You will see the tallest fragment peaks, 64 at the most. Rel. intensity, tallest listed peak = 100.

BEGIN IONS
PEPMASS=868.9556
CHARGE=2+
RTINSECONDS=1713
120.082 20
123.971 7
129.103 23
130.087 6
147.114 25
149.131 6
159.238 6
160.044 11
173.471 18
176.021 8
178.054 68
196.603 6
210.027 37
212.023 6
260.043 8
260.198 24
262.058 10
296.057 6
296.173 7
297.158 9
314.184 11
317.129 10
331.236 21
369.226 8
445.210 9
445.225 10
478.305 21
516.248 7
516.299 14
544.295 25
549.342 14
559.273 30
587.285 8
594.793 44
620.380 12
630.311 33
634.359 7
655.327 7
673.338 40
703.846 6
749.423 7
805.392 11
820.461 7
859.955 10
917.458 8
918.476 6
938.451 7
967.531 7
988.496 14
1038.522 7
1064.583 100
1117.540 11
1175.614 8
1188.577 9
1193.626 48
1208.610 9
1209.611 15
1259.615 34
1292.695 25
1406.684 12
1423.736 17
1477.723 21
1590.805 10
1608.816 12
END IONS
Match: KGQMVEPFAEAAFALK
Confidence: high, 99%
Also possible: none close
Modifications: none
Chemical formula: C80H125N19O22S
Calculated mass: 1735.8967 Da
Bonds covered: 14 of 15
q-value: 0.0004
From protein: peptidylprolyl isomerase (surA, Q1PW67)
Protein's organism: Kuenenia stuttgartiensis
Neutral mass: 1735.897 Da
Residues whose order the peaks leave open: G2-Q3
Explained peaks: 147.11: y1 | 260.20: y2 | 331.24: y3 | 478.31: y4 | 549.34: y5 | 620.38: y6 | 749.42: y7 | 820.46: y8 | 967.53: y9 | 1064.58: y10 | 1193.63: y11 | 1292.70: y12 | 1423.74: y13 | 1608.82: y15 | 314.18: b3 | 445.23: b4 | 544.30: b5 | 673.34: b6 | 917.46: b8 | 988.50: b9 | 1117.54: b10 | 559.27: b10 2+ | 1188.58: b11 | 594.79: b11 2+ | 1259.62: b12 | 630.31: b12 2+ | 1406.68: b13 | 703.85: b13 2+ | 1477.72: b14 | 1590.81: b15 | 129.10: y1-H2O | 130.09: y1-NH3 | 1175.61: y11-H2O | 296.17: b3-H2O | 297.16: b3-NH3 | 655.33: b6-H2O | 516.30: a5 | 859.96: p-H2O 2+ | 317.13: int. GQM | 445.21: int. EPFA | 516.25: int. PFAEA | 587.29: int. PFAEAA | 120.08: imm(F)

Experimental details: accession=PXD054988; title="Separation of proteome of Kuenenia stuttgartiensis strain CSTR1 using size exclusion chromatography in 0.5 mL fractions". The sample was sourced from Candidatus Kuenenia stuttgartensis. Experimental condition: run type: fraction series; strain: CSTR1; material: cell extract; extract: size exclusion fraction F18 (0.5 mL); fraction: F18. Proteins were proteolysed with trypsin. Mass spectrometer Orbitrap Fusion, fragmentation HCD.